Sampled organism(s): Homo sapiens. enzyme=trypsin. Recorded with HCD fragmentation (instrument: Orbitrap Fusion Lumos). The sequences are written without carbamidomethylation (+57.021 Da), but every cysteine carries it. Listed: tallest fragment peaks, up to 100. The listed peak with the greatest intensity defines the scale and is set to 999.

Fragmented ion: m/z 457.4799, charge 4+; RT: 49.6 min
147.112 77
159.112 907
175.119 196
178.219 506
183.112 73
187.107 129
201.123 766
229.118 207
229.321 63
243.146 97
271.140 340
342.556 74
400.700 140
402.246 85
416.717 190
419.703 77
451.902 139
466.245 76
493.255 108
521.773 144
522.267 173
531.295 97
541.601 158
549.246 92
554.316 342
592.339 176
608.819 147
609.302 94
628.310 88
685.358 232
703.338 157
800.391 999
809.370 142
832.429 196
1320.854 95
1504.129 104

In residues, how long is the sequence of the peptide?
15 residues in total.

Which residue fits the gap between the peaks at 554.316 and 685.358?
The gap is 131.042, which matches methionine (M), residue mass 131.040.

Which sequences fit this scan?
SVETGHLDGVFMHK(+114.04)R (99%)

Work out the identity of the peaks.
175.119  y1
554.316  y3
685.358  y4
832.429  y5
416.717  y5^2
466.245  y6^2
608.819  y9^2
451.902  y10^3
187.107  b2
159.112  a2